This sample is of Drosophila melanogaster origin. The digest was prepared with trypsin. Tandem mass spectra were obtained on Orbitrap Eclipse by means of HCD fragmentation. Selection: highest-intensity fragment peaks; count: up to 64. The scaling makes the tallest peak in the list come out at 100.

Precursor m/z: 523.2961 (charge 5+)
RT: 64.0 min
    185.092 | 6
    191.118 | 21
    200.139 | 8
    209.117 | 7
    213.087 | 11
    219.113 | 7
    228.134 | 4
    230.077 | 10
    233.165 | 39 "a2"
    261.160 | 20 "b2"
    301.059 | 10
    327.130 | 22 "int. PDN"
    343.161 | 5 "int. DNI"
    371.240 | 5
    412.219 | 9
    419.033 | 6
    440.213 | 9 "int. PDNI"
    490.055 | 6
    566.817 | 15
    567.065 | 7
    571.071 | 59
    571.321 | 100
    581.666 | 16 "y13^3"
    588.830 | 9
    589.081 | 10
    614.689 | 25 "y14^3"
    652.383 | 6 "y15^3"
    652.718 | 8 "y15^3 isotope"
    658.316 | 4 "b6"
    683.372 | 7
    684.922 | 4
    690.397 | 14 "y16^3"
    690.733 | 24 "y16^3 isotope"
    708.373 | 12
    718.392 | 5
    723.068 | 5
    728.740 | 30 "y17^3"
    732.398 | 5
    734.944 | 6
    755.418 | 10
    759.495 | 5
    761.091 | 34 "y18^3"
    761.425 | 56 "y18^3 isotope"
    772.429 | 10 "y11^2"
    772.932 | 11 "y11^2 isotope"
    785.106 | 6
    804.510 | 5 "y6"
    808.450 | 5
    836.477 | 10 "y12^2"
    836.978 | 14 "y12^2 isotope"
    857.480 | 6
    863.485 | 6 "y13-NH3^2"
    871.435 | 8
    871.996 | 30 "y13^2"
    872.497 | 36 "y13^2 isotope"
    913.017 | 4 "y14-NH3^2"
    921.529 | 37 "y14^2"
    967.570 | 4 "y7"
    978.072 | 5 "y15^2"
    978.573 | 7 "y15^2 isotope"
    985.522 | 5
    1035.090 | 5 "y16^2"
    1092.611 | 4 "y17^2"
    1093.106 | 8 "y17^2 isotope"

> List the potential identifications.
- IFAPDNIVAKSRFWYFLRQLK [99%]

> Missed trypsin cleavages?
The number of missed sites is 3: after K10, R12 and R18.

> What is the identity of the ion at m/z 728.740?
m/z 728.740: y17^3, the last 17 residues (DNIVAKSRFWYFLRQLK), charge 3+.

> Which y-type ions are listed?
y6, y7, y11, y12, y13, y14, y15, y16, y17 and y18.